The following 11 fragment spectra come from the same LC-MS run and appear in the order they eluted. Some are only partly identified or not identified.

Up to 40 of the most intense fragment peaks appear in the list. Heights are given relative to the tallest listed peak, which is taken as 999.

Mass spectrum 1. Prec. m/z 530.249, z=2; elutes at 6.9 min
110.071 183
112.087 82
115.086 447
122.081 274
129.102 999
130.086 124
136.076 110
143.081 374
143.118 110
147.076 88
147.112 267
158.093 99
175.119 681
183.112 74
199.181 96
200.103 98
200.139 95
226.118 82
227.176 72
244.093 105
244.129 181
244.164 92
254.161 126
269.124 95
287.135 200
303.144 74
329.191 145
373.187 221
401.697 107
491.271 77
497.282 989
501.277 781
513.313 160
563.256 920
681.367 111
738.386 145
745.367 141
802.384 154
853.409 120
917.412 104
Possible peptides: unassigned

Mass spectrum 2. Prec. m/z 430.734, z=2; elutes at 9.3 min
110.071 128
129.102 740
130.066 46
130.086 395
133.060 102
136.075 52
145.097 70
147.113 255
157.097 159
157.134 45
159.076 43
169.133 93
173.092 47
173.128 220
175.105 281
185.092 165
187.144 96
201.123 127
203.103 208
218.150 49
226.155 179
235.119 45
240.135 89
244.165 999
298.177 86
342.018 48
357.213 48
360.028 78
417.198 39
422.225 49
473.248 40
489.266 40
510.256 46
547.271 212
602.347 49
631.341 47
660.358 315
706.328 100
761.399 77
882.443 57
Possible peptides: no peptide assigned

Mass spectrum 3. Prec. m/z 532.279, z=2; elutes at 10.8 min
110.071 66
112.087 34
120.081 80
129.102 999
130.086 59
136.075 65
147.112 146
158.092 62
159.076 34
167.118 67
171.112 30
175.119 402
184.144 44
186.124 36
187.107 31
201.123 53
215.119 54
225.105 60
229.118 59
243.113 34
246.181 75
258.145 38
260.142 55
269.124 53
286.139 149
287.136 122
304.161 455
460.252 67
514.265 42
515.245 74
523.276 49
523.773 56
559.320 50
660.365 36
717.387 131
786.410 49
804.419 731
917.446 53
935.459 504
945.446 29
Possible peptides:
#1 KMSGTVGVER [high, 99%]
Theoretical neutral mass: 1062.5492 Da
Matched peaks: 112.087 imm(R-NH3); 158.092 y1-NH3; 159.076 internal GT; 175.119 y1; 201.123 internal TV; 229.118 internal VE; 243.113 b2-NH3; 258.145 internal GTV; 260.142 b2; 286.139 internal GVE; 287.136 y2-NH3; 304.161 y2; 460.252 y4; 523.276 precursor-H2O^2; 523.773 precursor-NH3^2; 559.320 y5; 660.365 y6; 717.387 y7; 786.410 y8-H2O; 804.419 y8; 917.446 y9-H2O; 935.459 y9

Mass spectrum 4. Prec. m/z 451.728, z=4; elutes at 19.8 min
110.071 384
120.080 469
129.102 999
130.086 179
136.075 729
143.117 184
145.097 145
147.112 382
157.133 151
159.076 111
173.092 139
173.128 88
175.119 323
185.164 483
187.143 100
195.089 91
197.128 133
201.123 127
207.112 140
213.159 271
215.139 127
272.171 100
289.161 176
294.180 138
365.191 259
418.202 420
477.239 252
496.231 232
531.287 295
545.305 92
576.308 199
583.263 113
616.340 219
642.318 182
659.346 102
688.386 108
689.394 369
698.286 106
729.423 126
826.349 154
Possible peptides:
#1 NSELNSDDIKEFHKK [low, 60%]
Matched peaks: 110.071 imm(H); 120.080 imm(F); 129.102 y1-H2O; 130.086 y1-NH3; 147.112 y1; 688.386 y5

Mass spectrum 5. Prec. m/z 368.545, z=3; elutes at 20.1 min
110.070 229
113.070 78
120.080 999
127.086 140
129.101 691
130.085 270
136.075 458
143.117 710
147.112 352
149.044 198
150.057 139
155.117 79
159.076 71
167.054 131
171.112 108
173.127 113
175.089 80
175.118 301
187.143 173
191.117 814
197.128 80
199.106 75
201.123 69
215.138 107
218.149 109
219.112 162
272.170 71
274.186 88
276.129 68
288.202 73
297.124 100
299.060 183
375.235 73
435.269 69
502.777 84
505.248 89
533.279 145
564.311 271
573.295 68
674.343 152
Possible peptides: not identified

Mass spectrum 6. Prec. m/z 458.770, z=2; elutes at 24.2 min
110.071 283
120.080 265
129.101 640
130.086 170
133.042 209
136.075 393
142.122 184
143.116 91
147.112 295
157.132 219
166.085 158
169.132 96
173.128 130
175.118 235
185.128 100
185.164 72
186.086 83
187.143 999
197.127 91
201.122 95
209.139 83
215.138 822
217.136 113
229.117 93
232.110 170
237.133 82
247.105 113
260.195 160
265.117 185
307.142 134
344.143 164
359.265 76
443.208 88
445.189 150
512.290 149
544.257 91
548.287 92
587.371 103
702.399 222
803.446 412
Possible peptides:
#1 ITDVEVLK [fairly high, 95%]
Theoretical neutral mass: 915.5277 Da
Matched peaks: 129.101 y1-H2O; 130.086 y1-NH3; 147.112 y1; 187.143 a2; 197.127 b2-H2O; 201.122 internal VE-CO; 215.138 b2; 229.117 internal VE; 260.195 y2; 344.143 internal DVE; 359.265 y3; 443.208 internal DVEV; 445.189 internal TDVE; 587.371 y5; 702.399 y6; 803.446 y7

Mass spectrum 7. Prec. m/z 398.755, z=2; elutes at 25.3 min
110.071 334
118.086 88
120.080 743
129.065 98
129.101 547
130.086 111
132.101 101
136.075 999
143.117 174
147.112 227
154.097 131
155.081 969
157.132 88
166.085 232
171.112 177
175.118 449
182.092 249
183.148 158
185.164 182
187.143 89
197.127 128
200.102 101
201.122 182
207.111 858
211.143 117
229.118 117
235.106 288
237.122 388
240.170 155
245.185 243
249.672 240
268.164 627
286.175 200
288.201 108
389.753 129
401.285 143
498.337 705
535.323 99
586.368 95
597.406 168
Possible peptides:
#1 QAVPLLR [fairly high, 85%]
Theoretical neutral mass: 795.4967 Da
Matched peaks: 175.118 y1; 182.092 b2-H2O; 200.102 b2; 249.672 y4^2; 268.164 internal AVP; 288.201 y2; 401.285 y3; 498.337 y4; 597.406 y5

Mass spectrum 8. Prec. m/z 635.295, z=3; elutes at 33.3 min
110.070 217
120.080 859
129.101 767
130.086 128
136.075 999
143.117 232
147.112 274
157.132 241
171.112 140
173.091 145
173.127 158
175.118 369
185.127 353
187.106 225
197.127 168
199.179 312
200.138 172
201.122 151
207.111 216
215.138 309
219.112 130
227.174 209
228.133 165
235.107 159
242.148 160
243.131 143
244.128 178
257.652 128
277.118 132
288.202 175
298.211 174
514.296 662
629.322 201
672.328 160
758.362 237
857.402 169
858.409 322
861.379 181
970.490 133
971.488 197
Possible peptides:
#1 YKDGVAYDSFEDPELR [fairly high, 90%]
Theoretical neutral mass: 1902.8636 Da
Matched peaks: 120.080 imm(F); 136.075 imm(Y); 175.118 y1; 228.133 internal GVA; 257.652 y4^2; 288.202 y2; 514.296 y4; 629.322 y5; 758.362 y6

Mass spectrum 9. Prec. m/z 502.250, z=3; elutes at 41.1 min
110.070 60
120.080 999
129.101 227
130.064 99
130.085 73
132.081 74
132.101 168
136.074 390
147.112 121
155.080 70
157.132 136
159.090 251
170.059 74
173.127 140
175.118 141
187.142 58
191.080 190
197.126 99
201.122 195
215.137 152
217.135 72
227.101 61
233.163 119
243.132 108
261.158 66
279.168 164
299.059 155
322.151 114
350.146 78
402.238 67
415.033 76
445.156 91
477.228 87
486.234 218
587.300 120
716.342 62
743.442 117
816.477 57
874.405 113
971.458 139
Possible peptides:
#1 YWAIPGTEGFAHR [fairly high, 90%]
Theoretical neutral mass: 1503.7259 Da
Matched peaks: 110.070 imm(H); 120.080 imm(F); 136.074 imm(Y); 155.080 internal PG; 159.090 imm(W); 175.118 y1; 322.151 a2; 350.146 b2; 477.228 y9-H2O^2; 486.234 y9^2; 587.300 y5; 716.342 y6; 874.405 y8; 971.458 y9

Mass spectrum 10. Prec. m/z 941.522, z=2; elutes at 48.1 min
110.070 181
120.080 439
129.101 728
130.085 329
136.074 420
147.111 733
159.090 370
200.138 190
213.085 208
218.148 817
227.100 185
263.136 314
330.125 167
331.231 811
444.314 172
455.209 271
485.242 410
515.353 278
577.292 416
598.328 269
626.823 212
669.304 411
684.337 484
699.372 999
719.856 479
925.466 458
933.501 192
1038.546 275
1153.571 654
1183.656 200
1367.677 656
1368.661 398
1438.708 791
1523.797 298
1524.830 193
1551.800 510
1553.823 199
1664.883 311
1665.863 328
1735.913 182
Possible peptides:
#1 NRVDLTPEIDVDAILAK [high, 99%]
Theoretical neutral mass: 1881.0207 Da
Matched peaks: 129.101 y1-H2O; 130.085 y1-NH3; 147.111 y1; 200.138 y2-H2O; 218.148 y2; 227.100 internal PE; 330.125 internal DVD; 331.231 y3; 444.314 y4; 455.209 internal PEID; 485.242 b4; 515.353 y5; 577.292 b10^2; 598.328 b5; 626.823 b11^2; 669.304 internal PEIDVD; 684.337 b12^2; 699.372 b6; 719.856 b13^2; 925.466 b8; 1038.546 b9; 1153.571 b10; 1183.656 y11; 1367.677 b12; 1438.708 b13; 1523.797 a14; 1551.800 b14; 1664.883 b15; 1735.913 b16

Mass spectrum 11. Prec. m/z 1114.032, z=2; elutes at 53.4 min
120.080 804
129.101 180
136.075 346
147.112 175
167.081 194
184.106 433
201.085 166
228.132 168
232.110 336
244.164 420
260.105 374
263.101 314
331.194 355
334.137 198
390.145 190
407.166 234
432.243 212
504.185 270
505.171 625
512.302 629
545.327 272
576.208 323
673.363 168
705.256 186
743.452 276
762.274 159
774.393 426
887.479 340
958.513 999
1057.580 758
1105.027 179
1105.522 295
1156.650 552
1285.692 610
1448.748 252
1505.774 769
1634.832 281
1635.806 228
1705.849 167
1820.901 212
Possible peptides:
#1 QMFDAEGYEVVAINDLTSPK [high, 99%]
Theoretical neutral mass: 2226.0515 Da
Matched peaks: 120.080 imm(F); 129.101 y1-H2O; 136.075 imm(Y); 147.112 y1; 201.085 internal AE; 228.132 internal IN; 232.110 a2; 244.164 y2; 260.105 b2; 263.101 internal FD; 331.194 y3; 334.137 internal FDA; 390.145 b3-NH3; 432.243 y4; 504.185 b4-H2O; 505.171 b4-NH3; 545.327 y5; 576.208 b5-NH3; 705.256 b6-NH3; 762.274 b7-NH3; 774.393 y7; 887.479 y8; 958.513 y9; 1057.580 y10; 1105.027 precursor-H2O^2; 1105.522 precursor-NH3^2; 1156.650 y11; 1285.692 y12; 1448.748 y13; 1505.774 y14; 1705.849 y16

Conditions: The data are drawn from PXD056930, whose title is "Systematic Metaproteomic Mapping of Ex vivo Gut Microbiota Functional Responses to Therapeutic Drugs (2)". Recorded for this sample: organism: human gut metagenome; material: feces (ex vivo cultured gut microbiota). Digestion: trypsin. MS instrument: Orbitrap Exploris 480 | fragmentation: HCD.